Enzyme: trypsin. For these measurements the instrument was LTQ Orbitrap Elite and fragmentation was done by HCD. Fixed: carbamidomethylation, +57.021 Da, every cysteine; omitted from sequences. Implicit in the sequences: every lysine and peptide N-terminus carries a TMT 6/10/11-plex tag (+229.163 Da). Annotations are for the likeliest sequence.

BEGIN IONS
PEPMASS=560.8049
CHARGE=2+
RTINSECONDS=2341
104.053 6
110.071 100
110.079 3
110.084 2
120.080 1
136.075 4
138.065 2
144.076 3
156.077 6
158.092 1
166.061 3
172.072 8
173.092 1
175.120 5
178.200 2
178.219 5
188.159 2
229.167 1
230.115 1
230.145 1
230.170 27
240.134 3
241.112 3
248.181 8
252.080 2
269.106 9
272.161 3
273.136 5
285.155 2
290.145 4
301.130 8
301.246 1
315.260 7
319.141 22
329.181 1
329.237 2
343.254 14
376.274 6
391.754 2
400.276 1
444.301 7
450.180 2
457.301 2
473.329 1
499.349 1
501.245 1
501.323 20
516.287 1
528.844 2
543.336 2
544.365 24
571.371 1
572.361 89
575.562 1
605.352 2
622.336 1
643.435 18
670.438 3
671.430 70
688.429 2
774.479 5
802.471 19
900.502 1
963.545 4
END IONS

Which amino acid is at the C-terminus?
Y, that is, tyrosine.

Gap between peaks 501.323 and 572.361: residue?
A gap of 71.038 fits alanine (A), residue mass 71.037.

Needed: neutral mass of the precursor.
With 1.00728 as the proton mass, (m/z − 1.00728) × 2 = 1119.595 Da.

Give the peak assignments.
y(2) at 319.14, y(3) at 450.18, b(1) at 343.25, b(2) at 444.30, b(3) at 501.32, b(4) at 572.36, b(5) at 671.43, b(6) at 802.47, y(2)-H2O at 301.13, a(1) at 315.26, a(3) at 473.33, a(4) at 544.37, a(5) at 643.44, a(6) at 774.48, internal TGA at 230.12, internal MH-CO at 241.11, internal MH at 269.11, internal TGAV at 329.18, Imm-M at 104.05, Imm-H at 110.07, Imm-Y at 136.08, tag ion at 230.17

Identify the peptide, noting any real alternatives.
LTGAVMHY
Estimated confidence: 98%